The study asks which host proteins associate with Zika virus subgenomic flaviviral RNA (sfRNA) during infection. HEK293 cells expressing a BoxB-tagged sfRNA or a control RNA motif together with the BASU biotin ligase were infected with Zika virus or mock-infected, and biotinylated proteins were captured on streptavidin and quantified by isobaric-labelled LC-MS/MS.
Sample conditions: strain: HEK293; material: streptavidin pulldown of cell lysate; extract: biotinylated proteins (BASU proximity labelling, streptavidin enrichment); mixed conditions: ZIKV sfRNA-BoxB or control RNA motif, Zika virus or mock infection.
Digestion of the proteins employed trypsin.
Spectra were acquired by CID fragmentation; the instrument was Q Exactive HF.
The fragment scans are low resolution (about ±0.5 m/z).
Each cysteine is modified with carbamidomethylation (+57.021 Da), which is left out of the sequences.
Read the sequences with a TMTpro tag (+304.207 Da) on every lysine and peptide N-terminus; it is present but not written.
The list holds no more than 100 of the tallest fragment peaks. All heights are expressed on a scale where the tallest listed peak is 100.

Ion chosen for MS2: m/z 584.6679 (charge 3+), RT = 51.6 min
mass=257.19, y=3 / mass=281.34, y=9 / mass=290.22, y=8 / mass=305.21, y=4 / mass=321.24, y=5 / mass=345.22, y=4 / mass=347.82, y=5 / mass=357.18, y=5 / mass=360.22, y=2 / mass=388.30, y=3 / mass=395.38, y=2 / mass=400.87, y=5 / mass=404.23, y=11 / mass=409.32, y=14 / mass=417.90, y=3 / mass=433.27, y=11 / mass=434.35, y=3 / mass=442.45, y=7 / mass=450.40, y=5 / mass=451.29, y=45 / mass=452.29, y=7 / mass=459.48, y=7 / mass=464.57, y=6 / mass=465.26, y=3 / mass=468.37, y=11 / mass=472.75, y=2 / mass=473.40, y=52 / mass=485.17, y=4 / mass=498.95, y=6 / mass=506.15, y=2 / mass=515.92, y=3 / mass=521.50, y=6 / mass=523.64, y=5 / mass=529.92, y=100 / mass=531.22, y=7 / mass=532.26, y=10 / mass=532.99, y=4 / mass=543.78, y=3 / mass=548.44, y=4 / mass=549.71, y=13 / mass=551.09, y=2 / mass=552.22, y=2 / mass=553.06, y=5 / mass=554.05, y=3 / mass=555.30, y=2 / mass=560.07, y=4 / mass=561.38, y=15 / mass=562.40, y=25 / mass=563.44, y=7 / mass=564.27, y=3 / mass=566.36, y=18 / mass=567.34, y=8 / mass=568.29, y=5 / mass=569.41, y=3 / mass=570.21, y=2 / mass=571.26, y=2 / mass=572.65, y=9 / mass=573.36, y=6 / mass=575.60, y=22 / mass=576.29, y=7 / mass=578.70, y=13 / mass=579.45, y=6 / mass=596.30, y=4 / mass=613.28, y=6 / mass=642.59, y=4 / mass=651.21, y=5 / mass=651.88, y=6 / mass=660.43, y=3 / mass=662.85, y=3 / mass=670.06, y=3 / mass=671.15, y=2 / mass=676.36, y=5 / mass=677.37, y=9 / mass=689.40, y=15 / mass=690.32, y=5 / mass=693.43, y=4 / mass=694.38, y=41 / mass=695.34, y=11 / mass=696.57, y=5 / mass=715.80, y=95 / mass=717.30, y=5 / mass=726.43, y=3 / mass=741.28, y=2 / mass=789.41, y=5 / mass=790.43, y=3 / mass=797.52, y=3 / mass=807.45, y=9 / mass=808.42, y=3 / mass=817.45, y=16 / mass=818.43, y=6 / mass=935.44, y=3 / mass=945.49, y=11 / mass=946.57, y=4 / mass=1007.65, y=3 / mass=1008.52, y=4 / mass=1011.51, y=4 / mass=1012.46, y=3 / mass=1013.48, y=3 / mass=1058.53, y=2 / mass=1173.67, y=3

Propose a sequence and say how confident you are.
QQQQQLDQK
Est. probability: 99%

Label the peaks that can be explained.
y1 at 451.29, y2 at 579.45, y3 at 694.38, y4 at 807.45, y4^2 at 404.23, y5 at 935.44, y5^2 at 468.37, y6^2 at 532.26, y7^2 at 596.30, b1 at 433.27, b3 at 689.40, b4 at 817.45, b4^2 at 409.32, b5 at 945.49, b5^2 at 473.40, b6 at 1058.53, b6^2 at 529.92, y2-NH3 at 562.40, y3-H2O at 676.36, y3-NH3 at 677.37, b2^2 or y2-H2O^2 at 281.34, b2 or y2-H2O at 561.38, y1 M+1 at 452.29, y2-NH3 M+1 at 563.44, b3 M+1 at 690.32, y3 M+1 at 695.34, y4 M+1 at 808.42, b4 M+1 at 818.43, b5 M+1 at 946.57

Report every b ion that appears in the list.
b1, b3, b4, b5 and b6.

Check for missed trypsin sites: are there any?
Count: 0.

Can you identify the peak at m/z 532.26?
mz=532.26; ion=y6^2; description=the last 6 residues (QQLDQK), charge 2+